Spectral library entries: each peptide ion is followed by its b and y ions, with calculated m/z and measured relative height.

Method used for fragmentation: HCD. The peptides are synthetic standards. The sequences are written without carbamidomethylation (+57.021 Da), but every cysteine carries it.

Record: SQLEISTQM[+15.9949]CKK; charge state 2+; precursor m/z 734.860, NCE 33
147.113 4 y1
216.098 100 b2
275.208 3 y2
329.182 31 b3
435.238 9 y3
449.710 2 y7^2
458.225 28 b4
506.252 5 y8^2
570.773 5 y9^2
571.309 4 b5
582.274 9 y4
627.315 14 y10^2
691.344 2 y11^2
710.332 4 y5
811.380 12 y6
898.412 54 y7
1011.496 33 y8
1140.539 23 y9
1253.623 19 y10

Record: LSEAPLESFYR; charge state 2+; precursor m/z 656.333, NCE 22
175.119 3 y1
201.123 29 b2
330.166 25 b3
338.182 3 y2
401.203 57 b4
456.235 40 y7^2
485.251 3 y3
491.753 14 y8^2
498.256 2 b5
556.275 7 y9^2
572.283 12 y4
599.791 5 y10^2
611.340 2 b6
701.325 7 y5
740.383 2 b7
814.409 4 y6
911.462 100 y7
982.499 16 y8
1111.542 12 y9
1198.574 6 y10

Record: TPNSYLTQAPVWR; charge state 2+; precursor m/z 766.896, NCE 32
175.119 15 y1
199.108 25 b2
313.151 6 b3
361.198 8 y2
400.183 19 b4
460.267 3 y3
557.319 51 y4
563.246 10 b5
628.357 41 y5
676.330 6 b6
716.373 13 y12^2
756.415 36 y6
777.378 2 b7
857.463 100 y7
905.436 1 b8
970.547 81 y8
976.473 2 b9
1133.610 38 y9
1220.642 37 y10
1334.685 28 y11
1431.738 1 y12

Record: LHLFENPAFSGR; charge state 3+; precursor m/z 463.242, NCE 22
232.140 3 y2
233.624 4 y4^2
251.150 4 b2
317.669 39 y6^2
319.172 15 y3
320.676 1 b5^2
364.234 4 b3
374.690 1 y7^2
377.698 10 b6^2
426.224 17 b7^2
461.743 5 b8^2
466.241 100 y4
511.303 3 b4
537.278 17 y5
634.331 12 y6
640.345 8 b5
754.388 68 b6
922.478 3 b8